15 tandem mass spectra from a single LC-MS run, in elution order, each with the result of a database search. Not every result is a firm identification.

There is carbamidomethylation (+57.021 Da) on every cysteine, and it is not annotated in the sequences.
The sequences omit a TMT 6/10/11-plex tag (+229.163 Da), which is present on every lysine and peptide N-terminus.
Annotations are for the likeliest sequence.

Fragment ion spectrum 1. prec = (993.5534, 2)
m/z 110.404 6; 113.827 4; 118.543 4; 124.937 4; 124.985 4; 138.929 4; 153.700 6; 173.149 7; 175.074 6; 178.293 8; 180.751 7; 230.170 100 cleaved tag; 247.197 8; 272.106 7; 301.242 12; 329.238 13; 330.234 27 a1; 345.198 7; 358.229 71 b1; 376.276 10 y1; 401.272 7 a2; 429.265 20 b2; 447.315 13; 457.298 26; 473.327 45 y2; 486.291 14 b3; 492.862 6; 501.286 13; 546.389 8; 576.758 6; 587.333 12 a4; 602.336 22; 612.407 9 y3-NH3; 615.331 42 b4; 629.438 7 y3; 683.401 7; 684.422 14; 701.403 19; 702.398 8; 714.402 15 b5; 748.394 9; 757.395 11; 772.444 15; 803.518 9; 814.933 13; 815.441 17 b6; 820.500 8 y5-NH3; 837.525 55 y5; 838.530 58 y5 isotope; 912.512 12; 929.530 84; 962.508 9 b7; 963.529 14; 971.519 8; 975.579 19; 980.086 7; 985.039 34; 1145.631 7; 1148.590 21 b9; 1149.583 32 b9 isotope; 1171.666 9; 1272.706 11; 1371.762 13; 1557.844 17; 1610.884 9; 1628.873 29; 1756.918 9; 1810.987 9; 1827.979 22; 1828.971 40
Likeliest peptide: QAGEVTFADAHRPK picked at isotope +1
P(correct): 99%
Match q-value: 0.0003; Residues the ladder does not order: A8-D9, A10-H11

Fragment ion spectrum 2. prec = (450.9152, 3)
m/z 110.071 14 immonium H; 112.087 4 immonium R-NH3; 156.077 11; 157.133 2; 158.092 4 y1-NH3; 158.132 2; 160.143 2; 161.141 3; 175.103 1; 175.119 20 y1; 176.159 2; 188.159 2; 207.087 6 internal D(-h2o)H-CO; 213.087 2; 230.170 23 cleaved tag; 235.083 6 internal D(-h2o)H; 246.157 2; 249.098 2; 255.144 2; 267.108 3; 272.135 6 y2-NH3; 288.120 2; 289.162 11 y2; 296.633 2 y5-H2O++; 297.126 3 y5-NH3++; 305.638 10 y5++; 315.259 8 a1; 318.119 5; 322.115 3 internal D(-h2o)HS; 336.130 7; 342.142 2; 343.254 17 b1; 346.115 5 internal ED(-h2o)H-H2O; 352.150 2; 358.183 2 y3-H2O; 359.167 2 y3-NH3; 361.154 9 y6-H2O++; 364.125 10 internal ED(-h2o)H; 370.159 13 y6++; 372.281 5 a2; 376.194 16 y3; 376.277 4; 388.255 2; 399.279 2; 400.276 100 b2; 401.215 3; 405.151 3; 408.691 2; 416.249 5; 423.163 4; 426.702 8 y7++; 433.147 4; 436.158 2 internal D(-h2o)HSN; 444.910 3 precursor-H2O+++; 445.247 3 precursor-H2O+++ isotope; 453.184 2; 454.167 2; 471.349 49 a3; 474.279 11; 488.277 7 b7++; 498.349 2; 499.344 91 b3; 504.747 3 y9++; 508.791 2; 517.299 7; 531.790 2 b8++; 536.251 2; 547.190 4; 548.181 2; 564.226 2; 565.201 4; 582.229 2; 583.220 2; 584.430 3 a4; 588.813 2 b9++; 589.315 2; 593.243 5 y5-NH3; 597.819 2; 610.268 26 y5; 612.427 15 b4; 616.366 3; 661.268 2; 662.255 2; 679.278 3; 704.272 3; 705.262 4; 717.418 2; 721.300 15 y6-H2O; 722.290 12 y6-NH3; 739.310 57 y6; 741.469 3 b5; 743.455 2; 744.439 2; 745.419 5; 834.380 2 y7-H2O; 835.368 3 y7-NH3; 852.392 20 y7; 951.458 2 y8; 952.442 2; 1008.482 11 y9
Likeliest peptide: LGVIED(-h2o)HSNR
P(correct): 85%
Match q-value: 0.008; Residues the ladder does not order: D6-H7

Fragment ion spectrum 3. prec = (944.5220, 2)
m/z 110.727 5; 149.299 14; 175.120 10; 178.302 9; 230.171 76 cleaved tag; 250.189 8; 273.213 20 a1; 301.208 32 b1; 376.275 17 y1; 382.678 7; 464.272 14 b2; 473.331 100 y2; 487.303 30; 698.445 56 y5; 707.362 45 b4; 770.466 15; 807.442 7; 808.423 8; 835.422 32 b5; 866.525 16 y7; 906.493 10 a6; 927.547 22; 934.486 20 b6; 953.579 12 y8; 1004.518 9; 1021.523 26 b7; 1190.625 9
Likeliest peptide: AYQDQVSPAPGAPK picked at isotope +1
P(correct): 99%
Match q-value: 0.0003; Residues the ladder does not order: Q3-D4, P8-A9, P10-A12

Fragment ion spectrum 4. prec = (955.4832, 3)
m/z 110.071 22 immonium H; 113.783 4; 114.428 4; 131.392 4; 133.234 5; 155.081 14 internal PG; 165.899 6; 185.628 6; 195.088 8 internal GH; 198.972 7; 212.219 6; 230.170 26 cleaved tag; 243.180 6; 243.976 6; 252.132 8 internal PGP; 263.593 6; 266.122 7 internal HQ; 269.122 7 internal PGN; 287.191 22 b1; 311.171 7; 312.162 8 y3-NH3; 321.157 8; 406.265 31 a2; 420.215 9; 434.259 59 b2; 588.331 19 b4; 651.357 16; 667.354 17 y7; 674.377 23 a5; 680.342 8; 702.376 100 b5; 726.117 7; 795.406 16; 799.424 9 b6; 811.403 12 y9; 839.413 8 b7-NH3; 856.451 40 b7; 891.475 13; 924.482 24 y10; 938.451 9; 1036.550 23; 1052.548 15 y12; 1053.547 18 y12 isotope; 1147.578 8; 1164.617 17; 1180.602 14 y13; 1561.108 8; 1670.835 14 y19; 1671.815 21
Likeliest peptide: GFPGNPGPPGSPGAAGHQGAIGSP(ox)GPAGPR
P(correct): 20%
Lower-ranked matches: GFPGNPGPPGSP(ox)GAAGHQGAIGSPGPAGPR (confidence 10%)
Localization is not certain.

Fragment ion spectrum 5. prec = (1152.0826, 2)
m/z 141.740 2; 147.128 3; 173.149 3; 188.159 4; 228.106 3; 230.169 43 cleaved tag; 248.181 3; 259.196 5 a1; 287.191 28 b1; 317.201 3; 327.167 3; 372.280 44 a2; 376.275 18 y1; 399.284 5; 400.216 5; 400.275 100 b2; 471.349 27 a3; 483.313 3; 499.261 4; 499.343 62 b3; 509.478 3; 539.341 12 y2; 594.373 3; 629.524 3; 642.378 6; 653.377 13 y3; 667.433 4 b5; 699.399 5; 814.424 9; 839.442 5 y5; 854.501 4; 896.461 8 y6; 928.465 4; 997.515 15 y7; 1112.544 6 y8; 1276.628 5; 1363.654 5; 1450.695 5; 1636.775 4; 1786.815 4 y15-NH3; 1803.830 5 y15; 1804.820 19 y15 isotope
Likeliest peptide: GLVPAGESSYDTGGENYK picked at isotope +1
P(correct): 99%
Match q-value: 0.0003; Residues the ladder does not order: P4-A5, G6-Y10, G14-E15

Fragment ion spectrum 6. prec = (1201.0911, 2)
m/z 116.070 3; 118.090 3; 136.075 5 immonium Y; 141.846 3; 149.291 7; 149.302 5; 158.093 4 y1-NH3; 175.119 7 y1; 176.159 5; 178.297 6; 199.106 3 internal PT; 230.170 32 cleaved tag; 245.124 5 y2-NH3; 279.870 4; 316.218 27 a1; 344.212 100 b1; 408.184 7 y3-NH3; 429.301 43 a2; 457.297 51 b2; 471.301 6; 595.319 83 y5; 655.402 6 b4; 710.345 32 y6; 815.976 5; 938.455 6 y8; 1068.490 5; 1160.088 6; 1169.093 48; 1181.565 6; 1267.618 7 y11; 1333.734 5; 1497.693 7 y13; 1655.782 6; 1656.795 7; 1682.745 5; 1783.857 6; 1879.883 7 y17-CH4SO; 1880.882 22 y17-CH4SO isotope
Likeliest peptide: NLPTM(ox)TTESLEIDDGLYSR picked at isotope +1
P(correct): 99%
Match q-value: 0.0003; Residues the ladder does not order: P3-T4, M5-T6, T7-E8, S9-E11, I12-D13, G15-S18

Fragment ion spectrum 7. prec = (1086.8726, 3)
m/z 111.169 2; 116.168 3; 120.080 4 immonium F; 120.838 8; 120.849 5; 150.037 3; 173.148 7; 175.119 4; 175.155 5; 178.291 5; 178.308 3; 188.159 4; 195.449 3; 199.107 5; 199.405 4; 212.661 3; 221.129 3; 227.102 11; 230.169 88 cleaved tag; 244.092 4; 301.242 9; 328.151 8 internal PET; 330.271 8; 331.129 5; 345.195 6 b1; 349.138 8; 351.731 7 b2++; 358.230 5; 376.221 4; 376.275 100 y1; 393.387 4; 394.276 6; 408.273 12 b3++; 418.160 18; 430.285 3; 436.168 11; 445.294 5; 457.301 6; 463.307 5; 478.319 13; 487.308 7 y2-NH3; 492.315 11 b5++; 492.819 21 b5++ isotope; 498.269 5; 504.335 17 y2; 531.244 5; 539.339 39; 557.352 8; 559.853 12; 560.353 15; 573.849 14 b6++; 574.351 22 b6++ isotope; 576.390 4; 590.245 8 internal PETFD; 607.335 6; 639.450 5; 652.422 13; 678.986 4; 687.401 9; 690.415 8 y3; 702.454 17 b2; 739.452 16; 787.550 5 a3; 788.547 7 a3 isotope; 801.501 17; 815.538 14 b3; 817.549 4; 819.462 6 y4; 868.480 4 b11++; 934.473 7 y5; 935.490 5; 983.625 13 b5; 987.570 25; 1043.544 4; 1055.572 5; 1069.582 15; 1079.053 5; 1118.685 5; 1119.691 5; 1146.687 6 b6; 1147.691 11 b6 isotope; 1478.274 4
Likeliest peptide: DKLPAYPETFDQDTEDDEWQK picked at isotope +1
P(correct): 95%
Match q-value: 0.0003; Residues the ladder does not order: P4-A5, P7-D11, Q12-D16

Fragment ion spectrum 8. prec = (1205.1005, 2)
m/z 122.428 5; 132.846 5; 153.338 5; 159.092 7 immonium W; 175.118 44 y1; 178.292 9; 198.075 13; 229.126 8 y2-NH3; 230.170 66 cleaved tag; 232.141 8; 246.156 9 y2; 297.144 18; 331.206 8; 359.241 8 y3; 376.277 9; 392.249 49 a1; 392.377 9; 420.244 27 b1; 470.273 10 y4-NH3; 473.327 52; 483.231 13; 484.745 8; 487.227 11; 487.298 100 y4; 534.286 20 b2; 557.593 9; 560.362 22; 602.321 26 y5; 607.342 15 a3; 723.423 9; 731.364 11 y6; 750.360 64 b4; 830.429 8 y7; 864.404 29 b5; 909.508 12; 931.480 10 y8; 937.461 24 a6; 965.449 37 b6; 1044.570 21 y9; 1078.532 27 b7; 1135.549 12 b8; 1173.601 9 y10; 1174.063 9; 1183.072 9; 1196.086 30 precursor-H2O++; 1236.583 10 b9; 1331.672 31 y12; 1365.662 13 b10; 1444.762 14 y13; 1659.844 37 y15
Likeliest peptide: W(kyn)NTDNTLGTEITVEDQLAR
P(correct): 90%
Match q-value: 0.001; Residues the ladder does not order: T3-D4

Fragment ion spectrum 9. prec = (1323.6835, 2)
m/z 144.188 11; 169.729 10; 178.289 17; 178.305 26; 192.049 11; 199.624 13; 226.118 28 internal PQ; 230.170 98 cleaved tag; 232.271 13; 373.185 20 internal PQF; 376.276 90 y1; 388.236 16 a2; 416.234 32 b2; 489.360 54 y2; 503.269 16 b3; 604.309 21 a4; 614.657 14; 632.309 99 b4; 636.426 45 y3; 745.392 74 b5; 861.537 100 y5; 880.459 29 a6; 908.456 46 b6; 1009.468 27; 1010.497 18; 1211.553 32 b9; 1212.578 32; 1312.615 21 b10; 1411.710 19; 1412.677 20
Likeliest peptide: GESELYTSDTVMQNPQFIK picked at isotope +1
P(correct): 98%
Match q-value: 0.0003; Residues the ladder does not order: G1-E2, T7-D9, V11-N14, P15-Q16

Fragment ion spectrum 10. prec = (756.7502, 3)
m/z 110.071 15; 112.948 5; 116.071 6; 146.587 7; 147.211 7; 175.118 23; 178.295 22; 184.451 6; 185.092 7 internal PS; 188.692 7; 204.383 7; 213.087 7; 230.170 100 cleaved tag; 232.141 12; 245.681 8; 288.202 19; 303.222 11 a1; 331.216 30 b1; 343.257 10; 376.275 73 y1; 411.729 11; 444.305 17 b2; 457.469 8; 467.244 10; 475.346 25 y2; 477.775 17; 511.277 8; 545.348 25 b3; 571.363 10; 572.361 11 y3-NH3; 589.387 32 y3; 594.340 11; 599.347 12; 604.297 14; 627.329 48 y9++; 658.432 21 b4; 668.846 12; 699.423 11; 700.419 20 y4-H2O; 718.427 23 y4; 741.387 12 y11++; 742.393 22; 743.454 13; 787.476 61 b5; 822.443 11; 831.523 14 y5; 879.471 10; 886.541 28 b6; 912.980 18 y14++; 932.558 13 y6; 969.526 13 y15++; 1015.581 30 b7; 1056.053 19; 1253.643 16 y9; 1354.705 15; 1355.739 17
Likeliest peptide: TITLEVEPSDTIENVK and a sodium ion in place of a proton (+21.982 Da), position not fixed by the fragments
P(correct): 90%

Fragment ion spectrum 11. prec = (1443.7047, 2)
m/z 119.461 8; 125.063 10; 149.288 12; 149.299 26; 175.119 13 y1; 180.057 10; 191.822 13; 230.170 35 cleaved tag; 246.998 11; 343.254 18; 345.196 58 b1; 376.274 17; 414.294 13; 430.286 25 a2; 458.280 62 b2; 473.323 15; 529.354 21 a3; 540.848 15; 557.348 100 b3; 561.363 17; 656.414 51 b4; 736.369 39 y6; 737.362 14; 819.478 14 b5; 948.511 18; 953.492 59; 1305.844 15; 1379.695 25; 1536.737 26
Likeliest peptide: DLVVYENSSNPVCTLNDTAQFNR picked at isotope +1
P(correct): 90%
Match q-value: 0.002; Residues the ladder does not order: E6-D17, T18-N22

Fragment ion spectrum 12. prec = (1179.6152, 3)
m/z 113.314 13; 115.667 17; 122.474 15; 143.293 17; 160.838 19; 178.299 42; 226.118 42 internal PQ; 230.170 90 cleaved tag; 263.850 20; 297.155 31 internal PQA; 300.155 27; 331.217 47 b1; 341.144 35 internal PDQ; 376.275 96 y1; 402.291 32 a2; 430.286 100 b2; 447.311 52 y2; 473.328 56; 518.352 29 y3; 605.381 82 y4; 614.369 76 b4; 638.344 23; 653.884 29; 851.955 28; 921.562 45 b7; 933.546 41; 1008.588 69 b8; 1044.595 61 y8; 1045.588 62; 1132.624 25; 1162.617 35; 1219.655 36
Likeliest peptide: TVPSPPISPQALVEGENDEQSSPDQVSAAK picked at isotope +1
P(correct): 85%
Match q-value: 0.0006; Residues the ladder does not order: P3-S4, P5-I7, P9-S22, P23-V26

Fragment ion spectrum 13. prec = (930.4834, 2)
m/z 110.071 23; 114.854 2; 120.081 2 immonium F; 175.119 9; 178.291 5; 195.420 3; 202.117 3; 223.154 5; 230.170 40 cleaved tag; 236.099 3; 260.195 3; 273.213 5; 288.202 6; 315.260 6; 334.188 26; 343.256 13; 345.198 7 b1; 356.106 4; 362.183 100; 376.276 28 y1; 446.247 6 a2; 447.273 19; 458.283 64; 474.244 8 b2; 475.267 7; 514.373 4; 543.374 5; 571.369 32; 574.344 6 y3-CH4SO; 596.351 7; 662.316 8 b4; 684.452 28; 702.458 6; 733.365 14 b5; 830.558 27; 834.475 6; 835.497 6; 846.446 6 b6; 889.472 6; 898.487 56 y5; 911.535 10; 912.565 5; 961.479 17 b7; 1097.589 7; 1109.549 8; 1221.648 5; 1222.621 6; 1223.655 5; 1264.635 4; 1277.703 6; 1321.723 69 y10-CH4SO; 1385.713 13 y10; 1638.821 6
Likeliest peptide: DETSAIDFLM(ox)DK picked at isotope +1
P(correct): 99%
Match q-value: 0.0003; Residues the ladder does not order: T3-S4, F8-D11

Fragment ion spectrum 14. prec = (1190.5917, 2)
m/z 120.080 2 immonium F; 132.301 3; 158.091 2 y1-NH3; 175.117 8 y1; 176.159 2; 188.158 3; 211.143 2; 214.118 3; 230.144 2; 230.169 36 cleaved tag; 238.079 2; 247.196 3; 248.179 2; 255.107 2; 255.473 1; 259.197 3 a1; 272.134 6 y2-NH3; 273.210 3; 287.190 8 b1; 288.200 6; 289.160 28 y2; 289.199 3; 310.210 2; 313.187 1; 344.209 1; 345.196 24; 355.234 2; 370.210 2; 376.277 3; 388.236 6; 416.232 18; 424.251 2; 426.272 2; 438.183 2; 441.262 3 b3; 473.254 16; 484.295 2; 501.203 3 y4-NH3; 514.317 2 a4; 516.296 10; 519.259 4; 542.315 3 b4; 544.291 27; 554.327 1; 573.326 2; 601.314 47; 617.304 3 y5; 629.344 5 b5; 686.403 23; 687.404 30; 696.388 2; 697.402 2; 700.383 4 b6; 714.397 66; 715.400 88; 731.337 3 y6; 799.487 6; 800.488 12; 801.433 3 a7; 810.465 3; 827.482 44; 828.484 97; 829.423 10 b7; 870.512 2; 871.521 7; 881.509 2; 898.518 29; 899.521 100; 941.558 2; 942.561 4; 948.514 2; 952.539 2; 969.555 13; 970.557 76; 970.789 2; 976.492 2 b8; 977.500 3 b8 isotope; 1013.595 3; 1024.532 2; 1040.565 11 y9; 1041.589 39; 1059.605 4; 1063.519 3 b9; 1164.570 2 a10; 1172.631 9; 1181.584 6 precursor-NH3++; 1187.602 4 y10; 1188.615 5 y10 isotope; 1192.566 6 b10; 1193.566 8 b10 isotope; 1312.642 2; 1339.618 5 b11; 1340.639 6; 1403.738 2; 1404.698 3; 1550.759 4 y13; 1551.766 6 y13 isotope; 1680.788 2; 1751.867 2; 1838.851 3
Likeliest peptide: GPGTSAEFSEFPLVNVNDNR picked at isotope +1
P(correct): 90%
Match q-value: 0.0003; Residues the ladder does not order: P2-G3, P12-V14, V16-D18

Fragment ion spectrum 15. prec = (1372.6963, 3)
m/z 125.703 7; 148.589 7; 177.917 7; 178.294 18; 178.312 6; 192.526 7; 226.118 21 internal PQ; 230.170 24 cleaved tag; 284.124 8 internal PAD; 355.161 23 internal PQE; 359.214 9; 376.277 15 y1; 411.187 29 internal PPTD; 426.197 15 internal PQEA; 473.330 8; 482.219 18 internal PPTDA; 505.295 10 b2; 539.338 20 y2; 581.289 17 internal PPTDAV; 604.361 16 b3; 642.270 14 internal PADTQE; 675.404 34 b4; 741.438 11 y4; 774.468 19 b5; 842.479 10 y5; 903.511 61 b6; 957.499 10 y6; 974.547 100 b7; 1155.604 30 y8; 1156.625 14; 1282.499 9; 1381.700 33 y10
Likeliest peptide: FQVAVEAPPTDAVLPQEAPADTQEPEPTDTTTYK picked at isotope +1
P(correct): 90%
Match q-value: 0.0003; Residues the ladder does not order: F1-Q2, P8-E24, P25-E26, P27-T28

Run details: Species listed for the study: Homo sapiens and Mus musculus. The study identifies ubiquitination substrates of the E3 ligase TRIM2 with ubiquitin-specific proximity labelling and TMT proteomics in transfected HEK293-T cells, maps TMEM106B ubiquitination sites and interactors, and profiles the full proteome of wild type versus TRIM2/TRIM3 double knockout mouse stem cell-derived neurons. Sample details: method: TMT isobaric labelling, high pH reversed-phase fractionation, nanoLC-MS/MS DDA; fraction: fraction 10. Proteolysis was carried out with trypsin. The experiment used HCD for fragmentation.